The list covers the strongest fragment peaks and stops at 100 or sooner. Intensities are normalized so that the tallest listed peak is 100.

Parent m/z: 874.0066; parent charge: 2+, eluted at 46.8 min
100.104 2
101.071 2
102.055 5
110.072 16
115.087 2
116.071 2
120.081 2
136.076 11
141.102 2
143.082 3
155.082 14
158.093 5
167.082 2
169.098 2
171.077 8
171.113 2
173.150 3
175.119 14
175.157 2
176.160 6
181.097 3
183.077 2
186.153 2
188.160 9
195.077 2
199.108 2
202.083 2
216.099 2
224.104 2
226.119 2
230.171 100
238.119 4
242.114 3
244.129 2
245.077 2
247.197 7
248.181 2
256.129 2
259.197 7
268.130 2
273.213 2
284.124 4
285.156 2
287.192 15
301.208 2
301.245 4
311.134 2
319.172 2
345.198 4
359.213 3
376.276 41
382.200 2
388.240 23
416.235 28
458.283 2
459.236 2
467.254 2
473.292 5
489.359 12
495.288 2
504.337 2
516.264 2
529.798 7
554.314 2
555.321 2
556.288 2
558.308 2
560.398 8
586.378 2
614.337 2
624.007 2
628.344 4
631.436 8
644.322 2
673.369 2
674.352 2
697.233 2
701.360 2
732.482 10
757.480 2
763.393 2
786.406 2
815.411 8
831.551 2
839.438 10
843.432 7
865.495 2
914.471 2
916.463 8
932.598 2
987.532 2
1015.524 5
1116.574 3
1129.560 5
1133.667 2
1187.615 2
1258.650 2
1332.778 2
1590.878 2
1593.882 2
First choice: (+229.16)-GEPTSNTVTAAIK(+229.16)
Estimated confidence: 99%
Other contenders: n/a
Calculated mass: 1745.9929 Da; Mass error: +3.3 ppm; Share of listed intensity explained: 54%; Cleavages seen: 10 of 12; Precursor neutral mass: 1745.999 Da; Residues whose order the peaks leave open: P3-T4, S5-N6
Fragment ions: 102.055 (immonium E), 226.119 (int. TAA-H2O), 230.171 (tag ion), 244.129 (int. TAA), 259.197 (a1), 287.192 (b1), 376.276 (y1), 388.240 (a2), 416.235 (b2), 489.359 (y2), 560.398 (y3), 614.337 (b4), 631.436 (y4), 732.482 (y5), 815.411 (b6), 831.551 (y6), 865.495 (p-NH3^2), 916.463 (b7), 932.598 (y7), 987.532 (a8), 1015.524 (b8), 1116.574 (b9), 1133.667 (y9), 1187.615 (b10), 1258.650 (b11)

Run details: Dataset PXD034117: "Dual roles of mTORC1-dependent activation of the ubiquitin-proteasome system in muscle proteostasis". Sample species: Mus musculus. The sample: material: skeletal muscle. Enzyme: trypsin. The instrument used was Q Exactive HF.